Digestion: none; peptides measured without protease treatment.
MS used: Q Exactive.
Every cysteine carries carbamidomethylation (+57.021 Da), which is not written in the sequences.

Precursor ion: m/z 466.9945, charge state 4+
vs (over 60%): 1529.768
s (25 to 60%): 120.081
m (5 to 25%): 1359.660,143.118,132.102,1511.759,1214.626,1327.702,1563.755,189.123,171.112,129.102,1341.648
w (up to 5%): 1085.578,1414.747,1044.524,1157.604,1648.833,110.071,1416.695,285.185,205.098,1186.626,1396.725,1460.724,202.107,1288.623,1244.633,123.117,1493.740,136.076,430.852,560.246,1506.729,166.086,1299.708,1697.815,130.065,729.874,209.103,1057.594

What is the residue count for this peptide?
17 amino acid residues.

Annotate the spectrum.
{"110.07": "H immonium", "120.08": "F immonium", "132.10": "y1", "143.12": "a2", "171.11": "b2", "189.12": "y2", "205.10": "internal FG", "1057.59": "a10", "1085.58": "b10", "1186.63": "a11", "1214.63": "b11", "1299.71": "a12", "1327.70": "b12", "1396.73": "b13-H2O", "1414.75": "b13", "1511.76": "b14-H2O", "1529.77": "b14"}

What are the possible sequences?
AVASRKTFSHELSDFGL, probability 99%

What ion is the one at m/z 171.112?
m/z 171.112 is assigned as b2, that is, the first 2 residues (AV), charge 1+.

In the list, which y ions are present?
y1 and y2.

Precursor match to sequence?
Using the theoretical m/z of 466.9943, one obtains an error of +0.5 ppm.

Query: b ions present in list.
b2, b10, b11, b12, b13 and b14.